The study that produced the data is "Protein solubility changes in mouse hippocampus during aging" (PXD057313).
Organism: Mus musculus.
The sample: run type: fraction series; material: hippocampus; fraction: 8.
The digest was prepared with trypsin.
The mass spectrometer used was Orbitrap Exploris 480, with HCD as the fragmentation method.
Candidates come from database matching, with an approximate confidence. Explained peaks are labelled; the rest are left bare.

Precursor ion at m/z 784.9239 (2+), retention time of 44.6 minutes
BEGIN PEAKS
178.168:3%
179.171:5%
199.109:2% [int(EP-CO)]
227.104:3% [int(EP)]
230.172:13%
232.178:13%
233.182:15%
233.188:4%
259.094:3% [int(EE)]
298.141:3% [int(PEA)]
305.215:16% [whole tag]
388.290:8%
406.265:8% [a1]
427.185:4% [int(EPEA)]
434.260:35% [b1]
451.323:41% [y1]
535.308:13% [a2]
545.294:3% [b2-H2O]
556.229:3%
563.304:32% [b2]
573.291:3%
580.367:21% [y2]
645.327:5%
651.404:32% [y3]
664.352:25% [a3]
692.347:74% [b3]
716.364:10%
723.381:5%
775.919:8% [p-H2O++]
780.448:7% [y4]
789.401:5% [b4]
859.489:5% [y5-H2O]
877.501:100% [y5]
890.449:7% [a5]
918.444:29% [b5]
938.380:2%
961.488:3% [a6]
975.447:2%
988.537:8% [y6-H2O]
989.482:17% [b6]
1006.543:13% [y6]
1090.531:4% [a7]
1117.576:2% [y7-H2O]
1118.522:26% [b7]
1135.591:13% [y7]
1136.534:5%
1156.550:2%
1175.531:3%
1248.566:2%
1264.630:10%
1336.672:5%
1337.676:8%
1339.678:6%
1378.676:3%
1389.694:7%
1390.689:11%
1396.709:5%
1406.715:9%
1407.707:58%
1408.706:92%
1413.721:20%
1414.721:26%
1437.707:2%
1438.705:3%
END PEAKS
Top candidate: [+304.2071]-EEEPEAEK[+304.2071]
Probability: 0.99
Mods: a TMTpro tag on the N-terminus and a TMTpro tag on K8 | Formula: C55[13C]14H111N11[15N]4O25 | Calculated monoisotopic mass: 1567.8227 Da | Mass error: +6.7 ppm | Backbone bonds with an ion: 7 of 7 | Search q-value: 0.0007 | From protein: Neurofilament medium polypeptide (Nefm, P08553) | Organism: Mus musculus | Precursor neutral mass: 1567.833 Da